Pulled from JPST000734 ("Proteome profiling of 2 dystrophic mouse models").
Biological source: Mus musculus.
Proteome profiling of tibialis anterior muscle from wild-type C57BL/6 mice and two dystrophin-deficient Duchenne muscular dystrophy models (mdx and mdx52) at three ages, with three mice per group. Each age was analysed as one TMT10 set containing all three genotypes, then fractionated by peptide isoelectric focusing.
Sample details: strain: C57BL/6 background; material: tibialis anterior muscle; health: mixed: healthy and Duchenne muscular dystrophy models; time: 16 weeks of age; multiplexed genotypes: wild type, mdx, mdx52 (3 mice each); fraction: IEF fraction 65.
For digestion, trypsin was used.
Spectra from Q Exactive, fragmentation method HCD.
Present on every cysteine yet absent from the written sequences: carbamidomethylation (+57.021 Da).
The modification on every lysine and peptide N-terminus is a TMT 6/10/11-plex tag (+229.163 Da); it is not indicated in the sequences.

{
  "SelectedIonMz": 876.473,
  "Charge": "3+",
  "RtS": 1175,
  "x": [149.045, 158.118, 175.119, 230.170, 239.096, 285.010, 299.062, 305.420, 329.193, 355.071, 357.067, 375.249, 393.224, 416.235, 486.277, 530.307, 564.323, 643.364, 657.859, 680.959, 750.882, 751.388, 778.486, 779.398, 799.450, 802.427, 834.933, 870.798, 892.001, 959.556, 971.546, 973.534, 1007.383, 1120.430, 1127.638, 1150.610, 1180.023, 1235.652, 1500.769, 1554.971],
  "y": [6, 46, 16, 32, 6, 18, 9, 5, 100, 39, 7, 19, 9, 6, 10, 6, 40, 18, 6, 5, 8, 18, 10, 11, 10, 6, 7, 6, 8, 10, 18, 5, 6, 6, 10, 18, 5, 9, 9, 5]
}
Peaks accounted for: y1 +R (175.12), y3 +GP (329.19), y7 (971.55), y7^2+ (486.28), y9 +GV (1127.64), y9^2+ (564.32), y16^2+ (834.93), b2 +GE (416.24), b5 +KGE (959.56), b10^2+ (657.86), b12 +AD (1500.77), b12^2+ (750.88), b13^2+ +G (779.40), precursor-17^3+ (870.80), P[Oxidation]GKD internal (643.36), tag ion (230.17)
Suggested sequence: GEKGEP[Oxidation]GGAGADGVP[Oxidation]GKDGPR
Confidence: very low, 35%
Lower-ranked matches: none
Neutral mass: 2626.397 Da